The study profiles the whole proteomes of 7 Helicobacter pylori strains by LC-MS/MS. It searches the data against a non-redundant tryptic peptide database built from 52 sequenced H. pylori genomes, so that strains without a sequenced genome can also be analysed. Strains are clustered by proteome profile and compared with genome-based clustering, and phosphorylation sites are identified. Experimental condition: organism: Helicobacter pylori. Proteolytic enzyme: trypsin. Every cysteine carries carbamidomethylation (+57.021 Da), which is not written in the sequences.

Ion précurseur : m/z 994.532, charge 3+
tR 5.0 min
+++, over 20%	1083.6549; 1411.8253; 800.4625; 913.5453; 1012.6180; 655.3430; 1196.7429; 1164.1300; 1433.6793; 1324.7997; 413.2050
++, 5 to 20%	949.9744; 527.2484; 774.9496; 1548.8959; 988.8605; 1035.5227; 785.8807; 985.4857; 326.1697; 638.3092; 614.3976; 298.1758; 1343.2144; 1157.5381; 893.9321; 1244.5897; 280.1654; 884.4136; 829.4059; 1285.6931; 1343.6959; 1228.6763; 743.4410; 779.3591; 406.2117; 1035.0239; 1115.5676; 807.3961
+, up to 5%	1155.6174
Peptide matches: {"SPLDNKPFEEYLHSQIAVIGENILVR": "firm, 99%"}
PTMs: none
Molecular formula: C135H213N35O41
Cleavages seen: 15 of 25
Residues the ladder does not order: S1-L3, P7-E10, Y11-L12, N22-R26
Matched peaks: b(3)-H2O = 280.1654 | b(3) = 298.1758 | int PLD = 326.1697 | b(4) = 413.2050 | b(5) = 527.2484 | y(5) = 614.3976 | b(6)-NH3 = 638.3092 | b(6) = 655.3430 | y(6) = 743.4410 | y(14)++ = 774.9496 | int PFEEYL = 779.3591 | b(13)++ = 785.8807 | y(7) = 800.4625 | b(14)++ = 829.4059 | b(15)-H2O++ = 884.4136 | y(8) = 913.5453 | b(16)++ = 949.9744 | b(17)++ = 985.4857 | parent-NH3+++ = 988.8605 | y(9) = 1012.6180 | b(18)++ = 1035.0239 | y(10) = 1083.6549 | y(20)-NH3++ = 1155.6174 | b(10) = 1157.5381 | y(20)++ = 1164.1300 | y(11) = 1196.7429 | y(12) = 1324.7997 | y(13) = 1411.8253 | b(12) = 1433.6793 | y(14) = 1548.8959